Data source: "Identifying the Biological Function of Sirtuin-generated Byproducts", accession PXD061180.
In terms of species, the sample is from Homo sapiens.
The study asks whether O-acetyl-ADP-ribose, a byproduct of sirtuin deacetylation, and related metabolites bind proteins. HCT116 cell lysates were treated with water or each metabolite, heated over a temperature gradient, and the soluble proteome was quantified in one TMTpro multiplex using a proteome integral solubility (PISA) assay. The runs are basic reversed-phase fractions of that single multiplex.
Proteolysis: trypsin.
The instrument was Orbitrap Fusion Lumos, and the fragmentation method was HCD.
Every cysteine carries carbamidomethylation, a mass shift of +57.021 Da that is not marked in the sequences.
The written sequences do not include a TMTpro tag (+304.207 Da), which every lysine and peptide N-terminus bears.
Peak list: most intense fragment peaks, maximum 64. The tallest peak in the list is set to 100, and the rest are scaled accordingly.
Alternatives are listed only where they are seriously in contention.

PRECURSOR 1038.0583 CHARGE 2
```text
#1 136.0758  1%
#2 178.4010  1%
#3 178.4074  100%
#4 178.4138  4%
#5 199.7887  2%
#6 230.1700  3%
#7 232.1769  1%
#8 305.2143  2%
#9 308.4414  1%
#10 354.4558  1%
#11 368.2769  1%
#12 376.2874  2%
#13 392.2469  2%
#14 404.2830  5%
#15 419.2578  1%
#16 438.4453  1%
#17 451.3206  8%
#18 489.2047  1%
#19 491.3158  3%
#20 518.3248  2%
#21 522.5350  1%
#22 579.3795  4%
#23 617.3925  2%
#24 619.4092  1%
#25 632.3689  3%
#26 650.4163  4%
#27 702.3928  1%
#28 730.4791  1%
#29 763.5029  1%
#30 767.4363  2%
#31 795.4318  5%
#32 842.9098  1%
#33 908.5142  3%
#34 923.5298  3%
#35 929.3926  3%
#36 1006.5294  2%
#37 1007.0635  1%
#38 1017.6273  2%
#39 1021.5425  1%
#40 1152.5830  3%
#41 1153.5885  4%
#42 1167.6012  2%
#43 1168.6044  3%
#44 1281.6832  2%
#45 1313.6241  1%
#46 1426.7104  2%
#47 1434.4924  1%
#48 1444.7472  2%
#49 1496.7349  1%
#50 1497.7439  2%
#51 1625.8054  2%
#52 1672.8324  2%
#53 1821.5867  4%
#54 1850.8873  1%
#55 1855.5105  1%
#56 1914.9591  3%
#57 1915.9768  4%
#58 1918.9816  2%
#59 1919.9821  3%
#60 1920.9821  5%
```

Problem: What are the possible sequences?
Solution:
1. VNNYIEDCIAQK (0.99)

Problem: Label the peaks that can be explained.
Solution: {"136.0758": "immonium Y", "305.2143": "tag ion", "376.2874": "a1", "404.2830": "b1", "451.3206": "y1", "518.3248": "b2", "579.3795": "y2", "632.3689": "b3", "650.4163": "y3", "763.5029": "y4", "767.4363": "a4", "795.4318": "b4", "908.5142": "b5", "923.5298": "y5", "1152.5830": "b7", "1167.6012": "y7", "1168.6044": "y7 M+1", "1426.7104": "y9-NH3", "1496.7349": "b10", "1497.7439": "b10 M+1"}